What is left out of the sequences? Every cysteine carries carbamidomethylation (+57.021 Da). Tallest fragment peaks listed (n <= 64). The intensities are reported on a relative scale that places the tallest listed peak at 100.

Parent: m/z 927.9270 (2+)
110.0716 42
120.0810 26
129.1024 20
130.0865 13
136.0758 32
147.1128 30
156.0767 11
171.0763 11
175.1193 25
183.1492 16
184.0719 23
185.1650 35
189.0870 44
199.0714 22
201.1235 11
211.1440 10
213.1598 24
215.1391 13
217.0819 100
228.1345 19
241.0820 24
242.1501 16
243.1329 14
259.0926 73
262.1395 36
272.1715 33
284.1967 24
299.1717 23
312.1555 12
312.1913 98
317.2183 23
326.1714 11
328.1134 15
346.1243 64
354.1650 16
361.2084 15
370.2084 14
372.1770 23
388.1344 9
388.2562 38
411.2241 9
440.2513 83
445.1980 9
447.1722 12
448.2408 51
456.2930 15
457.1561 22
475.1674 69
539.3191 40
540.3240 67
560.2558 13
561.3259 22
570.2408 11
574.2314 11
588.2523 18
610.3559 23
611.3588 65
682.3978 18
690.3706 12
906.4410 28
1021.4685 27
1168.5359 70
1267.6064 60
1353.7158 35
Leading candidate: SEEEIVFDSEELSVDK (prob. 99%)
PTMs: none; Chemical formula: C79H123N17O34; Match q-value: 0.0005; Observed mass: 1853.839 Da
Fragment matches:
  217.0819 b2
  1168.5359 y10
  475.1674 b4
  346.1243 b3
  1267.6064 y11
  448.2408 y4
  189.0870 a2
  262.1395 y2
  147.1128 y1
  906.4410 y8
  1021.4685 y9
  120.0810 F immonium
  372.1770 internal EEI
  457.1561 b4-H2O
  561.3259 y5
  199.0714 b2-H2O
  129.1024 y1-H2O
  588.2523 b5
  354.1650 internal EEI-H2O
  361.2084 y3
  328.1134 b3-H2O
  130.0865 y1-NH3
  560.2558 a5
  690.3706 y6
  447.1722 a4
  570.2408 b5-H2O
  388.1344 internal EEE

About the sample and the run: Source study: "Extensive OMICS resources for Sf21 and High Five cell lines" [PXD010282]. The study covers Spodoptera frugiperda and Trichoplusia ni. The sample: strain: Sf21; material: cells; extract: tryptic peptides, high pH reversed-phase prefractionated; method: MaxQuant Andromeda peak list, HCD FTMS. The sample was digested using trypsin. Fragment m/z values are singly charged equivalents where a charge could be assigned, and as recorded otherwise.